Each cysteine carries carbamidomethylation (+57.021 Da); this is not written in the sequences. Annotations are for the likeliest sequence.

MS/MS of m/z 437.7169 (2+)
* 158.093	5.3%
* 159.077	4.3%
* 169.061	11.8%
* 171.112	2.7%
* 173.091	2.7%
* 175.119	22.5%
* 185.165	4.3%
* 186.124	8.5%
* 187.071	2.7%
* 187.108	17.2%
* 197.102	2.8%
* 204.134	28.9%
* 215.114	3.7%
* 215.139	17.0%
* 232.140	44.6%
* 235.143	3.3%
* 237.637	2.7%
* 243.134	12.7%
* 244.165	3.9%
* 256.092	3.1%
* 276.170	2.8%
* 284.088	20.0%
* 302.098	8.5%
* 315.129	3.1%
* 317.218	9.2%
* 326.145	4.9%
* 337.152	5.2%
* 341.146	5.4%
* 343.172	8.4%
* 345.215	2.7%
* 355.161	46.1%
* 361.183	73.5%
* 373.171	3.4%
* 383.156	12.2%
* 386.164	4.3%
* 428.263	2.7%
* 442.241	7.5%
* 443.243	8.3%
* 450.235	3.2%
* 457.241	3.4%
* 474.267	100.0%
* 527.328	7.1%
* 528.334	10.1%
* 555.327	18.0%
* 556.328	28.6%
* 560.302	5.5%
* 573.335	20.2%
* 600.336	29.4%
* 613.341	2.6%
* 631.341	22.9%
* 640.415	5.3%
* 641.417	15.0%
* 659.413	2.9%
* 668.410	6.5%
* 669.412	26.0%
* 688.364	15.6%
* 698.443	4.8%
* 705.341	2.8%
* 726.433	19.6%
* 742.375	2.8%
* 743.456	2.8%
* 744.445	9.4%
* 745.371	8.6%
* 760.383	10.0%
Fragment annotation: 175.119 -> y1 +R | 232.140 -> y2 +G | 361.183 -> y3 +E | 474.267 -> y4 +I | 237.637 -> y4^2 | 573.335 -> y5 +V | 688.364 -> y6 +D | 187.071 -> b2 +EG | 302.098 -> b3 +D | 158.093 -> y1-NH3 | 215.114 -> y2-NH3 | 343.172 -> y3-H2O | 457.241 -> y4-NH3 | 555.327 -> y5-H2O | 169.061 -> b2-H2O | 284.088 -> b3-H2O | 383.156 -> b4-H2O | 159.077 -> a2 | 215.139 -> internal-IE-CO | 243.134 -> internal-IE
Best hit: EGDVIEGR
Conf.: 0.99
Chemical formula: C35H59N11O15
Species: Aquifex aeolicus
Observed mass: 873.419 Da
Order not fixed by the main ion series: E1-G2

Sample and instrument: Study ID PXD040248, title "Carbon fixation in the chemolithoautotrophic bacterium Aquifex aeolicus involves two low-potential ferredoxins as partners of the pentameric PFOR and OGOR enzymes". The origin of the sample is Aquifex aeolicus. The sample: strain: VF5; material: cells; medium: SME mineral medium with thiosulfate under H2/CO2; time: late exponential phase; extract: total protein extract (5% SDS), S-Trap digestion. The protein sample was treated with trypsin for digestion. Acquisition details: instrument Q Exactive, fragmentation HCD.